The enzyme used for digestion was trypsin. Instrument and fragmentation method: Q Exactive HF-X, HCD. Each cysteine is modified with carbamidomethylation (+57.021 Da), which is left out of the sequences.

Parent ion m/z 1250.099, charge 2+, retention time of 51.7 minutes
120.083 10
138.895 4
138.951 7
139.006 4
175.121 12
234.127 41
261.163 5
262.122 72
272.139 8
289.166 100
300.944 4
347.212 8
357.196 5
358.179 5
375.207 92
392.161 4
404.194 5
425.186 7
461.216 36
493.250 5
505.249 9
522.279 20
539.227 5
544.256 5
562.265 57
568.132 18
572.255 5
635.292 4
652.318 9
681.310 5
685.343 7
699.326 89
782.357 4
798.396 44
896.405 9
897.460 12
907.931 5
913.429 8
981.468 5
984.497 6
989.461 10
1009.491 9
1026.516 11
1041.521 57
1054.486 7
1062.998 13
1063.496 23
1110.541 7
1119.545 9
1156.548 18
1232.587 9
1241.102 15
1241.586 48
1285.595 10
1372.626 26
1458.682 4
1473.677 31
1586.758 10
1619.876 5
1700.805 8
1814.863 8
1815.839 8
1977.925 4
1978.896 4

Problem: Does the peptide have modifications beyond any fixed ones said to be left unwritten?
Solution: No, none.

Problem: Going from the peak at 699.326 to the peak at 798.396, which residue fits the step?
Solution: The difference is 99.070, which corresponds to valine (V), residue mass 99.068.

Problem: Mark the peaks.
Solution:
120.083 → imm F
175.121 → y(1)
234.127 → a(2)
261.163 → int. FI
262.122 → b(2)
272.139 → y(2)-NH3
289.166 → y(2)
347.212 → a(3)
357.196 → b(3)-H2O
358.179 → b(3)-NH3
375.207 → b(3)
392.161 → int. YNN
404.194 → y(3)
425.186 → int. FYN
461.216 → y(4)
505.249 → b(4)-NH3
522.279 → b(4)
544.256 → y(5)-H2O
562.265 → y(5)
681.310 → y(6)-H2O
685.343 → b(5)
699.326 → y(6)
782.357 → b(6)-NH3
798.396 → y(7)
896.405 → b(7)-NH3
897.460 → y(8)
907.931 → y(17)^2+
913.429 → b(7)
984.497 → y(9)
989.461 → y(18)^2+
1009.491 → b(8)-NH3
1026.516 → b(8)
1041.521 → y(10)
1054.486 → y(19)-NH3^2+
1062.998 → y(19)^2+
1063.496 → y(19)^2+ iso1
1110.541 → b(9)-NH3
1119.545 → y(20)^2+
1156.548 → y(11)
1241.102 → p-H2O^2+
1241.586 → p-NH3^2+
1285.595 → y(12)
1372.626 → y(13)
1458.682 → b(12)
1473.677 → y(14)
1586.758 → y(15)
1700.805 → y(16)
1814.863 → y(17)
1977.925 → y(18)

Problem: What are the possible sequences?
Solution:
1. NFIFYNNLTSEDGSVVHTGDNR (near certain)

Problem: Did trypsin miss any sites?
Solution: None were missed.

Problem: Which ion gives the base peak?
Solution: For m/z 289.166, the assignment is y(2): the last 2 residues (NR), charge 1+.

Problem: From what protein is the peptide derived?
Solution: TerD family protein (RAK27_13135, A0AAW9K4D5, Carnobacterium maltaromaticum), residues 60 to 81.